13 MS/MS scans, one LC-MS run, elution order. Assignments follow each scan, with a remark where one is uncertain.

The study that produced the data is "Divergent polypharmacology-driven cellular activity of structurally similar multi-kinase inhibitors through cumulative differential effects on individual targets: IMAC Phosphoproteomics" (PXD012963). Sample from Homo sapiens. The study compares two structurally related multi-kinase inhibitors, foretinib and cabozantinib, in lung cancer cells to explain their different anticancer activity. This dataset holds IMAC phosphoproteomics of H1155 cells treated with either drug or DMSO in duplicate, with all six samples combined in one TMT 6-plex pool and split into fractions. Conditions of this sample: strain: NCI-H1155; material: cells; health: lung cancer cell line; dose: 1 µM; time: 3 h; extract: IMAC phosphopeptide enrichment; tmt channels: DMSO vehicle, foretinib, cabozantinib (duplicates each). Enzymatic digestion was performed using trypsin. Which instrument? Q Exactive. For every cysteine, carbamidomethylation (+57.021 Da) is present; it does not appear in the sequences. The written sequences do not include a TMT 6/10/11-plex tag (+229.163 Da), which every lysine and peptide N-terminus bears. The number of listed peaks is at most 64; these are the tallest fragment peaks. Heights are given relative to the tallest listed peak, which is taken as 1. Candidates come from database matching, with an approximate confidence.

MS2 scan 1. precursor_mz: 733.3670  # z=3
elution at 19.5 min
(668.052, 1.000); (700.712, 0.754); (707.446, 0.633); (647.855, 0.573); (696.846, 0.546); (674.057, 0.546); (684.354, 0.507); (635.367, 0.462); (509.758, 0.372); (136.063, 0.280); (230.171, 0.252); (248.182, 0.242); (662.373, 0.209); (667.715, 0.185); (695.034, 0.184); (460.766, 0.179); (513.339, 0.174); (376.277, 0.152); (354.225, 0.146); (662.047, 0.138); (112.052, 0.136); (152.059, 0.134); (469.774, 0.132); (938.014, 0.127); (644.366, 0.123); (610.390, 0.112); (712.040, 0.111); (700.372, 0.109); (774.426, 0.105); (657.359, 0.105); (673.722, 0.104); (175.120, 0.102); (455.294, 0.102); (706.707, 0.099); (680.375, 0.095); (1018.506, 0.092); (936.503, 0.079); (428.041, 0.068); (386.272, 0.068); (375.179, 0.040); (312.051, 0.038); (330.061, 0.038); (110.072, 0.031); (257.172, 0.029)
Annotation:
y1: 376.277
y2: 513.339
y2 2+: 257.172
y3: 610.390
y4: 707.446
y4 2+: 354.225
b1: 386.272
b6: 1018.506
b6 2+: 509.758
b2-H3PO4: 455.294
b6-H3PO4 2+: 460.766
b10-H3PO4 2+: 696.846
precursor-H3PO4 3+: 700.372
immonium H: 110.072
whole tag: 230.171
precursor-H3PO4 3+ 13C: 700.712
Putative peptide: RS[Phospho]PRPDHPGT[Phospho]PPHK selected as M+1
P(correct): 99%
Calculated mass: 2196.0760 Da
Order taken from the database: S2-D6, H7-T10

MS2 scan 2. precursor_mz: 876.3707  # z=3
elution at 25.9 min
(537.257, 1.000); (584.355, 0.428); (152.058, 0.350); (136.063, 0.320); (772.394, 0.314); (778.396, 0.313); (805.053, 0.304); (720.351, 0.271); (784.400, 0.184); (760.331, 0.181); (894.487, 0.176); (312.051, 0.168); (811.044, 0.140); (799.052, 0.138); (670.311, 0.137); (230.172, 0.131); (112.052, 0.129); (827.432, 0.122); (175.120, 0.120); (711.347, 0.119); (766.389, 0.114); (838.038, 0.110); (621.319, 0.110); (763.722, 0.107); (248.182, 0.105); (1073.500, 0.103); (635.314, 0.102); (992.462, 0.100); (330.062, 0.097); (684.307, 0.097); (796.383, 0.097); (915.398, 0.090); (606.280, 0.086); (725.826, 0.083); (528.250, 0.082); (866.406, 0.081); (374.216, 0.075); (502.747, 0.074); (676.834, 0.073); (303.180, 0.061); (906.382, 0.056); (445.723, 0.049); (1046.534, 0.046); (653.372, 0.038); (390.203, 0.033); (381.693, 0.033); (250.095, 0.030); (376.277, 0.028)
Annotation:
y1: 175.120
y2: 303.180
y3: 374.216
y5: 584.355
y9: 992.462
b1: 390.203
b3: 606.280
b4 2+: 381.693
b5 2+: 445.723
b6 2+: 502.747
b9 2+: 684.307
y6-H3PO4: 653.372
y9-H3PO4: 894.487
b7-H3PO4: 1073.500
b7-H3PO4 2+: 537.257
b9-H3PO4 2+: 635.314
b10-H2O 2+: 725.826
whole tag: 230.172
Putative peptide: CTDRQNS[Phospho]PVTS[Phospho]PGSS[Phospho]PLAQR
P(correct): 50%
Runners-up: CTDRQNS[Phospho]PVT[Phospho]SPGSS[Phospho]PLAQR - 45%
These differ only in where the modification sits.

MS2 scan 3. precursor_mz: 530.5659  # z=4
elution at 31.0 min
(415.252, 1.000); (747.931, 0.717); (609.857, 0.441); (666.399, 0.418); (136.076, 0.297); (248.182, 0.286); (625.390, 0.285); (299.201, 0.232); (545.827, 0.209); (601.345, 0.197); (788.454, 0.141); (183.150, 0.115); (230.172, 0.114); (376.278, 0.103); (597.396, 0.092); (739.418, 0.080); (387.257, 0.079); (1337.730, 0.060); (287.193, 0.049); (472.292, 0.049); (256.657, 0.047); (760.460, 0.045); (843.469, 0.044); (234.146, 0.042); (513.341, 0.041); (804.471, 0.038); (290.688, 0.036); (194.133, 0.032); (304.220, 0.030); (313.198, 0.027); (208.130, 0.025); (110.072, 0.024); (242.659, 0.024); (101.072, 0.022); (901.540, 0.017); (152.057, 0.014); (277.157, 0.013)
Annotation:
y1: 376.278
y9 2+: 666.399
y10 2+: 747.931
y11 2+: 804.471
b2: 415.252
b4: 625.390
b5: 788.454
y10-NH3 2+: 739.418
a2: 387.257
a4: 597.396
a5: 760.460
internal LY: 277.157
immonium Y: 136.076
whole tag: 230.172
Putative peptide: ANPLYTEWILEAIK
P(correct): 70%
Runners-up: something else - 30%

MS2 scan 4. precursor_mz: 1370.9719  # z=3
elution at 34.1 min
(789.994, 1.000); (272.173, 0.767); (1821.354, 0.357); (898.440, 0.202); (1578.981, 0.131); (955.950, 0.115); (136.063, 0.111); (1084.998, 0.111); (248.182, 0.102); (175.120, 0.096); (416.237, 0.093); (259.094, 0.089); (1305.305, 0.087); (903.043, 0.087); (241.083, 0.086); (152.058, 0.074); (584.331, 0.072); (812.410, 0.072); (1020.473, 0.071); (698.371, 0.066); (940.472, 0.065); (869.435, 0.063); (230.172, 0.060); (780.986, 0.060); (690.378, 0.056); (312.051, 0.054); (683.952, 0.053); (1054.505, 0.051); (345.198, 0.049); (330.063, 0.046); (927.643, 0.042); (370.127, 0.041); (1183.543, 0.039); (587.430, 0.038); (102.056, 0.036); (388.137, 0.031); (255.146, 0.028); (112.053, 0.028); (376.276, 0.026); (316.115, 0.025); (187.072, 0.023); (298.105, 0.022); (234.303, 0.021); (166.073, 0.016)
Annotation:
y1: 175.120
y2: 272.173
b1: 587.430
b4: 927.643
b8 2+: 683.952
b10: 1578.981
b10 2+: 789.994
b12 2+: 903.043
y2-NH3: 255.146
b10-H2O 2+: 780.986
internal EE-H2O: 241.083
internal EE: 259.094
immonium E: 102.056
whole tag: 230.172
Putative peptide: KVQIPVSRPDPEPVS[Phospho]DNEEDS[Phospho]YDEEIHDPR selected as M+1
P(correct): 30%
Runners-up: KVQIPVSRPDPEPVS[Phospho]DNEEDSY[Phospho]DEEIHDPR selected as M+1 - 15%; KVQIPVSRPDPEPVSDNEEDS[Phospho]Y[Phospho]DEEIHDPR selected as M+1 - 10%; something else - 45%
These differ only in where the modification sits.

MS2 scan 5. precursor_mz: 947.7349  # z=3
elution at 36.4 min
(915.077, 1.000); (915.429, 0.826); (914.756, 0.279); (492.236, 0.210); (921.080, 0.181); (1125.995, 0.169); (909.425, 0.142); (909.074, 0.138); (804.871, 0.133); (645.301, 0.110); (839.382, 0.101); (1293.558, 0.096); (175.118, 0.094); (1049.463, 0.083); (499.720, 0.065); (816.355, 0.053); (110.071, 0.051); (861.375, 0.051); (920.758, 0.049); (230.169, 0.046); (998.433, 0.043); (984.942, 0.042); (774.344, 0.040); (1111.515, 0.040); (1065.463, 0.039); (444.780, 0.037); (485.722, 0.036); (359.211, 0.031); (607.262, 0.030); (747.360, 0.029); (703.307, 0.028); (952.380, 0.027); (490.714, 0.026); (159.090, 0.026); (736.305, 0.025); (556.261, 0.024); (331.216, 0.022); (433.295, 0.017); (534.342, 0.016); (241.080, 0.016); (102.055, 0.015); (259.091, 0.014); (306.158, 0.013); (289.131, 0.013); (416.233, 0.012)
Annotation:
y1: 175.118
y2: 306.158
y3: 492.236
y4: 607.262
y5: 736.305
y7: 952.380
y8: 1065.463
b1: 359.211
b4: 645.301
b5: 774.344
b6: 861.375
b7: 998.433
b7 2+: 499.720
b8: 1111.515
b8 2+: 556.261
b11 2+: 747.360
b12 2+: 804.871
y2-NH3: 289.131
y11-H3PO4 2+: 703.307
y13-H3PO4 2+: 816.355
y16-H3PO4 2+: 984.942
y17-H3PO4 2+: 1049.463
b7-H2O 2+: 490.714
b13-H3PO4 2+: 839.382
b18-H3PO4 2+: 1125.995
a1: 331.216
internal EE-H2O: 241.080
internal EE: 259.091
immonium E: 102.055
immonium H: 110.071
immonium W: 159.090
whole tag: 230.169
Putative peptide: ENGDESHLPERDS[Phospho]LSEEDWMR selected as M+1
P(correct): 99%
Calculated mass: 2839.1959 Da
Order taken from the database: N2-D4, P9-R11, S15-E16

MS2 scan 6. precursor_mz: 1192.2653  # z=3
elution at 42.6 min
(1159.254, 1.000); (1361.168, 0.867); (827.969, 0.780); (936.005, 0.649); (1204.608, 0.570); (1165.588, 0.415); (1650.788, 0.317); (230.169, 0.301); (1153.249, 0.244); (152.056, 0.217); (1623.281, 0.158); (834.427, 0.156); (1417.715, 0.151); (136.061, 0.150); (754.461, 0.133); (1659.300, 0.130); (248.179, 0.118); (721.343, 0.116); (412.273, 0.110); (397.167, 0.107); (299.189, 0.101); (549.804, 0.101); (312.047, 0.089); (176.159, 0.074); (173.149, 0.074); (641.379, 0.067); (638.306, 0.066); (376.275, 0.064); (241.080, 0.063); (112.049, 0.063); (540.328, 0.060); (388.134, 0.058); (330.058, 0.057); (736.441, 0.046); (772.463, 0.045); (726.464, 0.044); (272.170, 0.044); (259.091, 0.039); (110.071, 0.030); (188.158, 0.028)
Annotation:
y12 2+: 827.969
y14 2+: 936.005
y19 2+: 1204.608
y22 2+: 1361.168
y23 2+: 1417.715
b1: 397.167
b3: 638.306
b2-H3PO4: 412.273
b3-H3PO4: 540.328
b4-H3PO4: 641.379
b4-H2O: 721.343
b5-H3PO4: 754.461
b5-H2O: 834.427
whole tag: 230.169
Putative peptide: S[Phospho]LQTLPTDSSTFDTDTFCPPRPKPVAR selected as M+2
P(correct): 90%
Calculated mass: 3571.7788 Da
Order taken from the database: L2-Q3, P6-D8, S9-D13, T14-D15, T16-R27

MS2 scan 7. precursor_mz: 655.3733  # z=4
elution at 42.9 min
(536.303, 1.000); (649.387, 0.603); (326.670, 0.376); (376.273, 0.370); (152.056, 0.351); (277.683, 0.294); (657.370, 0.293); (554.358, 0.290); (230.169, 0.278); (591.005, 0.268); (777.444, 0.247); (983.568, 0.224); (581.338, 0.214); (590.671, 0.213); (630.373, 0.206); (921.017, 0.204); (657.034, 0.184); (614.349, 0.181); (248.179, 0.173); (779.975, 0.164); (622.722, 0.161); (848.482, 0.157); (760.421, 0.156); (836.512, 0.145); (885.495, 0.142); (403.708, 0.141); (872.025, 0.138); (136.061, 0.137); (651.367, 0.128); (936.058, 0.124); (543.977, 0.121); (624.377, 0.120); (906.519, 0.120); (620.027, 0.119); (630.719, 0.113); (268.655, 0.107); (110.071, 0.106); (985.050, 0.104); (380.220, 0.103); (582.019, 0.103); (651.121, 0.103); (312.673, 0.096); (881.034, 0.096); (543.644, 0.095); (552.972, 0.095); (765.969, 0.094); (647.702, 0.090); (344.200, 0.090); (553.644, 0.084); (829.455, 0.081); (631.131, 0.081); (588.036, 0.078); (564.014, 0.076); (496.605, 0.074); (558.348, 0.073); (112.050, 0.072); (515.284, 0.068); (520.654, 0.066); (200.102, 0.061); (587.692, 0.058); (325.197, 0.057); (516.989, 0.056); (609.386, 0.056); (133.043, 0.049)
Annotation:
y1: 376.273
y2: 536.303
y2 2+: 268.655
y3: 649.387
y3 2+: 325.197
y4: 777.444
y5: 848.482
y14 2+: 983.568
b3 2+: 326.670
b5 2+: 403.708
b10 3+: 515.284
b11 3+: 552.972
b12 2+: 885.495
b12 3+: 590.671
b13 2+: 921.017
b13 3+: 614.349
b14 2+: 985.050
b14 3+: 657.034
y4-NH3: 760.421
b3-H3PO4: 554.358
b3-H3PO4 2+: 277.683
b11-H3PO4 2+: 779.975
b12-H3PO4 2+: 836.512
b13-H3PO4 2+: 872.025
b14-H3PO4 2+: 936.058
internal AQ: 200.102
internal PGPK: 609.386
immonium C(cam): 133.043
whole tag: 230.169
b12 3+ 13C: 591.005
b14 3+ 13C: 657.370
Putative peptide: VRS[Phospho]PGPKPEGLLAQLCK selected as M+1
P(correct): 99%
Calculated mass: 2616.4795 Da
Order taken from the database: V1-S3, P4-G5, P6-G10

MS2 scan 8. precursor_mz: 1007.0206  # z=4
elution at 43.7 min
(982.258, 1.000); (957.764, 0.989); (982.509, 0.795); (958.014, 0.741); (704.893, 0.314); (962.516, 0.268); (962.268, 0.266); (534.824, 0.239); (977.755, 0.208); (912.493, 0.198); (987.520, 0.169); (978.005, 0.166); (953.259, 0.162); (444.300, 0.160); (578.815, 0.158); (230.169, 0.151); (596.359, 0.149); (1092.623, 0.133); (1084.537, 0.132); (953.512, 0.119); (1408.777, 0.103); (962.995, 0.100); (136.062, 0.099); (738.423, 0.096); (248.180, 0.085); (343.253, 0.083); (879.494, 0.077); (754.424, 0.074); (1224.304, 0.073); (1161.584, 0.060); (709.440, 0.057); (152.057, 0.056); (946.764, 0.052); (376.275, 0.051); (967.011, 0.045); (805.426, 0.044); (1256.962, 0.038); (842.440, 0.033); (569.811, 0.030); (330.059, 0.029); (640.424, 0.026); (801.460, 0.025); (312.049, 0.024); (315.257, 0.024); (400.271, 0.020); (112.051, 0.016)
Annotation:
y1: 376.275
y3: 596.359
y5 2+: 534.824
y8: 1408.777
y8 2+: 704.893
y9 2+: 754.424
y12 2+: 962.995
y15 2+: 1084.537
y16 3+: 842.440
y18 3+: 912.493
b1: 343.253
b2: 444.300
b4: 640.424
b5-H3PO4: 709.440
b12-H3PO4 2+: 879.494
a1: 315.257
whole tag: 230.169
Putative peptide: LTPVS[Phospho]LSNS[Phospho]PIKGADCQEVPQDKDGYK selected as M+2
P(correct): 70%
Runners-up: LTPVS[Phospho]LS[Phospho]NSPIKGADCQEVPQDKDGYK selected as M+2 - 15%; LTPVSLS[Phospho]NS[Phospho]PIKGADCQEVPQDKDGYK selected as M+2 - 15%
These differ only in where the modification sits.

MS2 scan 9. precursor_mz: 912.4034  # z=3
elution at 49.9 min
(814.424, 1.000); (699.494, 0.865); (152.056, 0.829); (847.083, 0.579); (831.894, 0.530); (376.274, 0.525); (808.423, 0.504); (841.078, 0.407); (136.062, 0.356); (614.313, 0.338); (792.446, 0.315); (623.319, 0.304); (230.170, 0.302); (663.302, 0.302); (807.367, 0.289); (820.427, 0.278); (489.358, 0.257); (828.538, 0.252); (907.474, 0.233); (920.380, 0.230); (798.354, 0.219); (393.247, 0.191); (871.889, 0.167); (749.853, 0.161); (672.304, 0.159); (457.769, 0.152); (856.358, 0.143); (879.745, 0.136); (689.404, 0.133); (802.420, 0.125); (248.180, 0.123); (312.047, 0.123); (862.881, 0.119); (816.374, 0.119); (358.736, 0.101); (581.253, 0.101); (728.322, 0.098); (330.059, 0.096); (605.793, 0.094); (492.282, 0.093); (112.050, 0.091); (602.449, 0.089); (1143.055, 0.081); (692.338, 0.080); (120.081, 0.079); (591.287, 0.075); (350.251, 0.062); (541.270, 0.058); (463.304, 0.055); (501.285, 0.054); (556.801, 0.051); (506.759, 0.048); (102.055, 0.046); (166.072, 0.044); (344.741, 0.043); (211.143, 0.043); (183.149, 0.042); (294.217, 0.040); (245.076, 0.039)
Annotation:
y1: 376.274
y2: 489.358
y4: 699.494
y4 2+: 350.251
y5: 828.538
b1 2+: 294.217
b2 2+: 358.736
b4 2+: 506.759
b7 2+: 672.304
b3-H3PO4 2+: 393.247
b4-H3PO4 2+: 457.769
b5-H3PO4 2+: 501.285
b5-H2O 2+: 541.270
b6-H2O 2+: 605.793
b7-H3PO4 2+: 623.319
b7-H2O 2+: 663.302
precursor-H3PO4 3+: 879.745
immonium E: 102.055
whole tag: 230.170
Putative peptide: KES[Phospho]ESEDS[Phospho]S[Phospho]DDEPLIK
P(correct): 45%
Runners-up: KES[Phospho]ES[Phospho]EDSS[Phospho]DDEPLIK - 30%; KES[Phospho]ES[Phospho]EDS[Phospho]SDDEPLIK - 25%
These differ only in where the modification sits.

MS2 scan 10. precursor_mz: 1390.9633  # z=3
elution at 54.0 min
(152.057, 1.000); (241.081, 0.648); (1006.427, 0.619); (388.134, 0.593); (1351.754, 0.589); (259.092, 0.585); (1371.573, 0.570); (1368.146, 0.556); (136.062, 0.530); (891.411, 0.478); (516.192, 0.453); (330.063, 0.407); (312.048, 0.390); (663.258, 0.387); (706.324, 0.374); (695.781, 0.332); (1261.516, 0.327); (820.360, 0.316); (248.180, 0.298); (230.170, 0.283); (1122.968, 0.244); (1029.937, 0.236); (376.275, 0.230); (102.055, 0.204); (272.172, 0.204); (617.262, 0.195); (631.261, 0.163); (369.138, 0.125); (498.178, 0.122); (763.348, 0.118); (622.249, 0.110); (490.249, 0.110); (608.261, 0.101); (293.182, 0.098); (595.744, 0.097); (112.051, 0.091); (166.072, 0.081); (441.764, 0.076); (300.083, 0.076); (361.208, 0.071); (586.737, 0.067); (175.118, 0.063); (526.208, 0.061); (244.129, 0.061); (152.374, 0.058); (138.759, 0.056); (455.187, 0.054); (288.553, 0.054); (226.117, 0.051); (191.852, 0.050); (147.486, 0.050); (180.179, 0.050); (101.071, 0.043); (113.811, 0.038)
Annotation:
y1: 376.275
b1: 361.208
b2: 490.249
b4: 706.324
b5: 763.348
b6: 820.360
b7: 891.411
b8: 1006.427
b11-H2O: 1261.516
immonium Q: 101.071
immonium E: 102.055
whole tag: 230.170
Putative peptide: MESEGGADDSAEEGDLLDDDDNEDRGDDQLELIK selected as M+2
P(correct): 50%
Runners-up: MESEGGADDSAEEGDLLDDDDN[Deamidated]EDRGDDQLELIK selected as M+1 - 5%; something else - 45%
The extra dalton could be deamidation or an isotope peak.

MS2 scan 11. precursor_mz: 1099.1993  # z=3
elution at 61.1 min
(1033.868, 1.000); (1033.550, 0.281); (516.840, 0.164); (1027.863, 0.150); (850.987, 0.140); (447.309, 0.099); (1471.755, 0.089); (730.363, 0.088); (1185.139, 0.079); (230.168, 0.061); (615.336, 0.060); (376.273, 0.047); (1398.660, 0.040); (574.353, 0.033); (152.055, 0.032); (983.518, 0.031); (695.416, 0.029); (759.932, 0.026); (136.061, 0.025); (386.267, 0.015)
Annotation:
y1: 376.273
y2: 447.309
y5 2+: 516.840
y6 2+: 574.353
y8 2+: 695.416
y9 2+: 759.932
b1: 386.267
b3: 615.336
b4: 730.363
y11-H3PO4 2+: 850.987
b10-H3PO4: 1398.660
whole tag: 230.168
Putative peptide: RNDDIS[Phospho]ELEDLS[Phospho]ELEDLKDAK selected as M+1
P(correct): 99%
Calculated mass: 3293.5926 Da
Order taken from the database: N2-D3, I5-S12, L14-E15, L17-D19

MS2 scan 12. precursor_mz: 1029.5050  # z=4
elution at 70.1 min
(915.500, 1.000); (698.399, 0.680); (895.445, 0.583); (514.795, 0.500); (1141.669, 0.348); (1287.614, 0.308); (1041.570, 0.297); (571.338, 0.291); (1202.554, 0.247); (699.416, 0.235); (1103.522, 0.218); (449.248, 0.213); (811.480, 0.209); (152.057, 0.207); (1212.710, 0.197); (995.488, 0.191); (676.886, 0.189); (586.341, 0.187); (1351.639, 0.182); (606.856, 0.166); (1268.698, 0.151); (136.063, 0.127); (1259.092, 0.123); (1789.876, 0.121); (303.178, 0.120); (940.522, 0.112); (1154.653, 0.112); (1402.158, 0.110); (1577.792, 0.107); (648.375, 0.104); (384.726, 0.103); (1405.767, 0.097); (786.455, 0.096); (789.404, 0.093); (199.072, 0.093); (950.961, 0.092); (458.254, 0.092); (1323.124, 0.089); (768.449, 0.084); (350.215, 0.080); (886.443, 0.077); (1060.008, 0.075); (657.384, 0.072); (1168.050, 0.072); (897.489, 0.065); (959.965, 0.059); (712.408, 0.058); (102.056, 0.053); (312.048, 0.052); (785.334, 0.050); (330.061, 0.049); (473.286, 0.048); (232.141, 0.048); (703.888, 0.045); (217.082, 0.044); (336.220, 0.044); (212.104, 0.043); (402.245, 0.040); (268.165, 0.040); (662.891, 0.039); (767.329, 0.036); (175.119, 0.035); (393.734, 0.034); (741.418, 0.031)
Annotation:
y1: 175.119
y2: 232.141
y3: 303.178
y4: 402.245
y5: 473.286
y7: 698.399
y8: 811.480
y9: 940.522
y10: 1041.570
y11: 1154.653
y12: 1268.698
y13: 1405.767
y15: 1577.792
y15 2+: 789.404
y17: 1789.876
y17 2+: 895.445
y18 2+: 959.965
y19 2+: 995.488
y20 2+: 1060.008
y21 2+: 1103.522
y22 2+: 1168.050
b3: 586.341
b5: 786.455
b6: 915.500
b8: 1141.669
b9: 1212.710
y17-H2O 2+: 886.443
y18-H2O 2+: 950.961
y23-H3PO4 2+: 1202.554
y24-H3PO4 2+: 1259.092
y25-H3PO4 2+: 1287.614
y26-H3PO4 2+: 1323.124
y27-H3PO4 2+: 1351.639
y28-H3PO4 2+: 1402.158
b5-H2O: 768.449
b6-H2O: 897.489
internal SE-H2O: 199.072
internal SE: 217.082
immonium E: 102.056
Putative peptide: LQDISELLATGAGLS[Phospho]ESEAEPDGDHNITELPQAVAGR selected as M+2
P(correct): 80%
Runners-up: LQDISELLAT[Phospho]GAGLSESEAEPDGDHNITELPQAVAGR selected as M+2 - 10%
These differ only in where the modification sits.

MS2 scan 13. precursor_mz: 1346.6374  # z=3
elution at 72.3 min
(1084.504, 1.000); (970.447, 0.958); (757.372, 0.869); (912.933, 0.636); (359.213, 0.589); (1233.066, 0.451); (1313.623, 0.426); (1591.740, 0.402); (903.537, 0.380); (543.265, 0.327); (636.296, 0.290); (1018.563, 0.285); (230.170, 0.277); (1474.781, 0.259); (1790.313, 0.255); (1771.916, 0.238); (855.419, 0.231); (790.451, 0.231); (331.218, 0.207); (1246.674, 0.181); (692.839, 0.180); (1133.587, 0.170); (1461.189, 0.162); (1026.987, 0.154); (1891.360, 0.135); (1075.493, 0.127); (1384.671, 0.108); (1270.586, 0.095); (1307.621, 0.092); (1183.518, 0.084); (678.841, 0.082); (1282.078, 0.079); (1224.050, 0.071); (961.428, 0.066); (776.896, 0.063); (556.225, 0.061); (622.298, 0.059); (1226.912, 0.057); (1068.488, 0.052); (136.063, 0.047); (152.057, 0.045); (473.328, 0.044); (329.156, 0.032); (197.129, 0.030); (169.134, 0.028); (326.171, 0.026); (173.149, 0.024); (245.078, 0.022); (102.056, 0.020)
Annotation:
y5: 790.451
y6: 903.537
y7: 1018.563
y8: 1133.587
y9: 1246.674
y11: 1474.781
b1: 359.213
b4: 757.372
b7 2+: 543.265
b9 2+: 636.296
b10: 1384.671
b10 2+: 692.839
b13 2+: 855.419
b14 2+: 912.933
b15 2+: 970.447
b16 2+: 1026.987
b17 2+: 1084.504
y14-H3PO4: 1771.916
b7-NH3: 1068.488
b17-H2O 2+: 1075.493
b20-H3PO4 2+: 1233.066
b24-H3PO4 2+: 1461.189
a1: 331.218
internal PV-CO: 169.134
internal PV: 197.129
internal ED: 245.078
internal PVE: 326.171
internal DGR: 329.156
internal PVEDD: 556.225
immonium E: 102.056
whole tag: 230.170
Putative peptide: EPWDGRDGELPVEDDIDLS[Phospho]DVELDDLGKDEL selected as M+1
P(correct): 99%
Calculated mass: 4035.8768 Da
Order taken from the database: P2-D4, G5-D7, G8-E9, P11-E13, L18-D20, V21-E22, G27-L31